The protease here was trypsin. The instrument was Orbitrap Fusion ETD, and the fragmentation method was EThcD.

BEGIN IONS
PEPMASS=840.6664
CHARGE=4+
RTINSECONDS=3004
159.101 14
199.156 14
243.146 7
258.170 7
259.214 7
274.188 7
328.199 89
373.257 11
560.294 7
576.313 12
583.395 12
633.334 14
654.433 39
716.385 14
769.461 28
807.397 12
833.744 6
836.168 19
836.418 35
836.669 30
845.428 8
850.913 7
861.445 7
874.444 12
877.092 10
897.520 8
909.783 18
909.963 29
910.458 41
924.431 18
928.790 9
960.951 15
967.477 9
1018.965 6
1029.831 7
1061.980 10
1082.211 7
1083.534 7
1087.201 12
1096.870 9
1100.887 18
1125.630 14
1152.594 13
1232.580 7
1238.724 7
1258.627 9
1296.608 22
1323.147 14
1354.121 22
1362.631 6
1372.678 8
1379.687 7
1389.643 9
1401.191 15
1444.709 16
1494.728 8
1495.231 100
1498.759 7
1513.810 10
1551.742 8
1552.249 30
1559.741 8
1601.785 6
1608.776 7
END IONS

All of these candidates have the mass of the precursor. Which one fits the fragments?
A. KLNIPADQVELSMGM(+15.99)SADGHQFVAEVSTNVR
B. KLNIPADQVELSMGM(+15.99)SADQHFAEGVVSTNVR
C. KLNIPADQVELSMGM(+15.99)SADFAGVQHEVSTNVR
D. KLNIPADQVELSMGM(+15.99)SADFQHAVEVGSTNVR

D: KLNIPADQVELSMGM(+15.99)SADFQHAVEVGSTNVR. Counting the matched b, y, c and z ions gives 35 for A, 35 for B, 36 for C and 44 for D.

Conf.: very high, 99%
Fragment assignments: z1 (159.101), z2 (258.170), c2 (259.214), y2 (274.188), c3 (373.257), z5 (560.294), y5 (576.313), c5 (583.395), y6 (633.334), c6 (654.433), z7 (716.385), c7 (769.461), z15++ (807.397), b23+++ (833.744), parent-H2O++++ (836.168), parent-NH3++++ (836.418), parent-NH3++++ M+1 (836.669), z8 (845.428), z16++ (850.913), y8 (861.445), c16++ (874.444), c8 (897.520), b25+++ (909.783), c17++ (909.963), c17++ M+1 (910.458), z17++ (924.431), b26+++ (928.790), y18++ (960.951), c18++ (967.477), z20++ (1061.980), c10 (1125.630), z11 (1152.594), z23++ (1232.580), c11 (1238.724), c23++ (1258.627), z24++ (1296.608), c24++ (1323.147), z25++ (1354.121), c25++ (1372.678), z26++ (1389.643), c26++ (1401.191), c27++ (1444.709), c28++ (1495.231), c14 (1513.810), z29++ (1551.742), c29++ (1552.249), y29++ (1559.741), c30++ (1601.785)